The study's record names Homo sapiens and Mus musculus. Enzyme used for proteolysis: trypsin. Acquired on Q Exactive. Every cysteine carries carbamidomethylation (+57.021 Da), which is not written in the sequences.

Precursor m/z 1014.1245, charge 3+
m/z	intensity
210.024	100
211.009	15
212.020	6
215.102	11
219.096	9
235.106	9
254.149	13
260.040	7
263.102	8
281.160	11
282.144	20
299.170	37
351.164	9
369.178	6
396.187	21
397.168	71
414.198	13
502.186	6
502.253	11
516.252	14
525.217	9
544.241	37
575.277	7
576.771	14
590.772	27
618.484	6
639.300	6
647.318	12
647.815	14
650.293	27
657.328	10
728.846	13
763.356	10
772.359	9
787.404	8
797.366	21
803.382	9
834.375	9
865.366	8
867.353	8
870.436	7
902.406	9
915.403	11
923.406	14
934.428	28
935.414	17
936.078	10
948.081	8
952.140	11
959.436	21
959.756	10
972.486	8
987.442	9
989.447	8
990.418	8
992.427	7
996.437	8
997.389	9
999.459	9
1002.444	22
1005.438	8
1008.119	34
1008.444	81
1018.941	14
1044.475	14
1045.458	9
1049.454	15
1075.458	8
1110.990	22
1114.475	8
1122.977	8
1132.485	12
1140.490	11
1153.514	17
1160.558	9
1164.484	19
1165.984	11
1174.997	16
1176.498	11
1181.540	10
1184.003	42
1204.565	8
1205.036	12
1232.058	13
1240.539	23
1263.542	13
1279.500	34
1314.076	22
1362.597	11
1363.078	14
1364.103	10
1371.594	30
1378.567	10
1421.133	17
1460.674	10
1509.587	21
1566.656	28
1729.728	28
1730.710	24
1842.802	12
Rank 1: QAVDFLSNEGHIYSTVDDDHFKSTDAE, firm
Modifications: none
Molecular formula: C131H190N34O50
Share of listed intensity explained: 58%
Bonds covered: 19 of 26
Protein match: Replication protein A 32 kDa subunit (RPA2, P15927)
Protein positions: 244-270
Precursor neutral mass: 3039.352 Da
Peak assignments:
| m/z | ion |
|---|---|
| 215.102 | VD internal |
| 219.096 | y2 |
| 235.106 | DF-28 internal |
| 263.102 | DF internal |
| 281.160 | b3-18 |
| 282.144 | b3-17 |
| 299.170 | b3 |
| 396.187 | b4-18 |
| 397.168 | b4-17 |
| 414.198 | b4 |
| 544.241 | b5-17 |
| 590.772 | b11-18^2 |
| 647.318 | b12-18^2 |
| 647.815 | b12-17^2 |
| 650.293 | y6 |
| 657.328 | b6-17 |
| 728.846 | b13-18^2 |
| 772.359 | b14-18^2 |
| 797.366 | y7 |
| 865.366 | y15^2 |
| 934.428 | y8 |
| 987.442 | b9-17 |
| 990.418 | y17^2 |
| 996.437 | b18^2 |
| 1008.119 | p-18^3 |
| 1008.444 | p-17^3 |
| 1018.941 | y18^2 |
| 1044.475 | b10-17 |
| 1045.458 | b19-17^2 |
| 1049.454 | y9 |
| 1140.490 | y20^2 |
| 1164.484 | y10 |
| 1174.997 | y21-18^2 |
| 1181.540 | b11-17 |
| 1184.003 | y21^2 |
| 1240.539 | y22^2 |
| 1279.500 | y11 |
| 1314.076 | y23^2 |
| 1362.597 | y24-18^2 |
| 1363.078 | y24-17^2 |
| 1371.594 | y24^2 |
| 1378.567 | y12 |
| 1421.133 | y25^2 |
| 1566.656 | y14 |
| 1729.728 | y15 |
| 1842.802 | y16 |